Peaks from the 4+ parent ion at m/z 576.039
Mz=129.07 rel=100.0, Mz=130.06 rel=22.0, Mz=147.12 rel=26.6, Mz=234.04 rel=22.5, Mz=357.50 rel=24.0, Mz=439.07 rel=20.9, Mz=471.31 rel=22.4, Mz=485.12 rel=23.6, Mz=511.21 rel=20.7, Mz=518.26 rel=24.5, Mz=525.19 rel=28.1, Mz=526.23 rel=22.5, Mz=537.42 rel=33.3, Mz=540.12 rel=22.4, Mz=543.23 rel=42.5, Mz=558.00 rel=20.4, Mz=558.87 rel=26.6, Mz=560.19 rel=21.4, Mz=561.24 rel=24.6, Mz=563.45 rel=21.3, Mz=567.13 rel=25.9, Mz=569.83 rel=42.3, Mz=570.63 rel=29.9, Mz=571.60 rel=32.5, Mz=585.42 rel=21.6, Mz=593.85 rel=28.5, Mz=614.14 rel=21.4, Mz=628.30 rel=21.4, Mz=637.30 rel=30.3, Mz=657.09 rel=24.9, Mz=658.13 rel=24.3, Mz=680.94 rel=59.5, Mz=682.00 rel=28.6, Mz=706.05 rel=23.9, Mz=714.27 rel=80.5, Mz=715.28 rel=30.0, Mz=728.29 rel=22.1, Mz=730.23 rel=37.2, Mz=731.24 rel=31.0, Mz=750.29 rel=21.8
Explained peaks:
y1: 147.12
y4: 518.26
y6: 714.27
y12++: 637.30
y13++: 680.94
b5: 485.12
b10++: 471.31
y1-H2O: 129.07
b13++ or y11++: 593.85
precursor-H2O++++: 571.60
y6 13C: 715.28
Candidate sequences:
- KDSPGPGNSTSSATNSVPVKNEK | 0.90
PTMs: none | Monoisotopic mass: 2300.1244 Da | Backbone bonds with an ion: 6 of 22 | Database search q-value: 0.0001 | Source protein: E3 ubiquitin-protein ligase Bre1 (Bre1, Q9VRP9) | Precursor neutral mass: 2300.127 Da

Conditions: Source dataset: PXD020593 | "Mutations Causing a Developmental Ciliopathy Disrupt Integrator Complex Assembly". Organisms in this study: Drosophila melanogaster and Homo sapiens. Recorded for this sample: strain: S2. Protease for the digest: trypsin. Measurements were performed with Orbitrap Fusion as the instrument. MS2 resolution: low (0.5 m/z tolerance).